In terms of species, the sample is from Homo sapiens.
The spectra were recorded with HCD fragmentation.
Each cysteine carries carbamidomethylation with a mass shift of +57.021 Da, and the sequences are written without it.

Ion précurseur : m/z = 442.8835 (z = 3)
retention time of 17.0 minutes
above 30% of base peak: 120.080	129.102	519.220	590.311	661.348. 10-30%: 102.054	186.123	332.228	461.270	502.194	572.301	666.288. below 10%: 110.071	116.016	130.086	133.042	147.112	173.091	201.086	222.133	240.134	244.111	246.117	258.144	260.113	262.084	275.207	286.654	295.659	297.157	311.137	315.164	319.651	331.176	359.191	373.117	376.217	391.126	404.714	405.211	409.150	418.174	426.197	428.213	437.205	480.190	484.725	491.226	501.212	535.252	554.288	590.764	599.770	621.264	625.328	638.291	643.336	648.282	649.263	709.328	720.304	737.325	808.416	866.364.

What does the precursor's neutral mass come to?
It is 1325.629 Da, since (m/z − 1.00728) × 3 gives that value.

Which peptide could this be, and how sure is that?
KETCFAEEGKK
ID confidence: confident
Other possibilities: nothing close

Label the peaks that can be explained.
102.054 Imm-E, 120.080 Imm-F, 129.102 y1-H2O+, 130.086 y1-NH3+, 133.042 Imm-C(cam), 147.112 y1+, 173.091 int(AE-CO), 186.123 int(GK), 201.086 int(AE), 222.133 y4-H2O++, 240.134 b2-H2O+, 258.144 b2+, 260.113 b4++, 262.084 int(TC), 275.207 y2+, 286.654 y5-H2O++, 295.659 y5++, 297.157 int(EGK-H2O), 315.164 int(EGK), 331.176 y6++, 332.228 y3+, 359.191 b3+, 373.117 int(ETC-H2O), 391.126 int(ETC), 404.714 y7++, 405.211 y7++ iso1, 409.150 int(TCF), 437.205 precursor-NH3+++, 461.270 y4+, 480.190 int(TCFA), 484.725 y8++, 491.226 a4+, 501.212 b4-H2O+, 502.194 b4-NH3+, 519.220 b4+, 535.252 y9++, 572.301 y5-H2O+, 590.311 y5+, 590.764 b10++, 599.770 y10++, 638.291 a5+, 643.336 y6-H2O+, 648.282 b5-H2O+, 649.263 b5-NH3+, 661.348 y6+, 666.288 b5+, 709.328 a6+, 720.304 b6-NH3+, 737.325 b6+, 808.416 y7+, 866.364 b7+

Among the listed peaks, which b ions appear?
b2, b3, b4, b5, b6, b7 and b10.

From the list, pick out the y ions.
y1, y2, y3, y4, y5, y6, y7, y8, y9 and y10.